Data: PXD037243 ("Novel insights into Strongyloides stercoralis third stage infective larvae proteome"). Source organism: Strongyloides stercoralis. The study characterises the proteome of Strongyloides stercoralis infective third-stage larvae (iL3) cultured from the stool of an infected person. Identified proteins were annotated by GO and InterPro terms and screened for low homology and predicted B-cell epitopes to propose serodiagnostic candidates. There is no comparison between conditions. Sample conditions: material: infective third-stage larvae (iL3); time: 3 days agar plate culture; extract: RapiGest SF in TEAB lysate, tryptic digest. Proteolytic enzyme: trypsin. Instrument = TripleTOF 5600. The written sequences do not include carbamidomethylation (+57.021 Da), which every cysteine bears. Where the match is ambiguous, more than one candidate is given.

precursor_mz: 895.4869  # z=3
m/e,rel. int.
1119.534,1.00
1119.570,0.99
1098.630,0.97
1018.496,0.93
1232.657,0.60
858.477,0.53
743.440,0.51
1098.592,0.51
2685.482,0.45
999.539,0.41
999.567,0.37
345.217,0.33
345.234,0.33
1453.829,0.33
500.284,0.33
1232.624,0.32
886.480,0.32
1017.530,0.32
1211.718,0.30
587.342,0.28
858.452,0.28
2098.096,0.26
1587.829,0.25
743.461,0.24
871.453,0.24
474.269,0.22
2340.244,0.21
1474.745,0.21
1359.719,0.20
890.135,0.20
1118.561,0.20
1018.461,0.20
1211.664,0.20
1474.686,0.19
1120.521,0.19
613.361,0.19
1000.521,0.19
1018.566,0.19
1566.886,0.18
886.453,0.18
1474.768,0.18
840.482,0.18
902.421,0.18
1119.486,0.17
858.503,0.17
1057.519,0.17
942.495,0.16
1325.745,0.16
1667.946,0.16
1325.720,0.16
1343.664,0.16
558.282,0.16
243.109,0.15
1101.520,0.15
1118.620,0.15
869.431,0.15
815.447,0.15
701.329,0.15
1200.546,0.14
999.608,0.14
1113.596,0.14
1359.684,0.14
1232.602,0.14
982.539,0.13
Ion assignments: y4 (474.269) | y5 +L (587.342) | y7 +GV (743.440) | y9 +CN (1017.530) | y10 +T (1118.561) | y12 +QL (1359.719) | b5 (500.284) | b6 +I (613.361) | b9 +DSA (886.453) | b10 +L (999.539) | b11 +V (1098.630) | b12 +L (1211.718) | b13 +N (1325.745) | b14 +Q (1453.829) | b15 +L (1566.886) | b16 +T (1667.946) | b20 (2098.096) | b22 +LE (2340.244) | y10-NH3 (1101.520) | b9-NH3 (869.431) | b10-NH3 (982.539)
Matches:
#1 KQSGVIDSALVLNQLTCNGVLEGIR (99%)
Modifications: only the fixed ones
Molecular formula: C114H198N34O38S
Calculated monoisotopic mass: 2683.4327 Da
Share of listed intensity explained: 32%
Bond coverage: 14 of 24
Protein: Myosin head (A0A0K0E2W2)
Location: 688-712
Protein's organism: Strongyloides stercoralis
Order taken from the database: K1-V5, D7-A9, C17-N18, G19-V20, G23-R25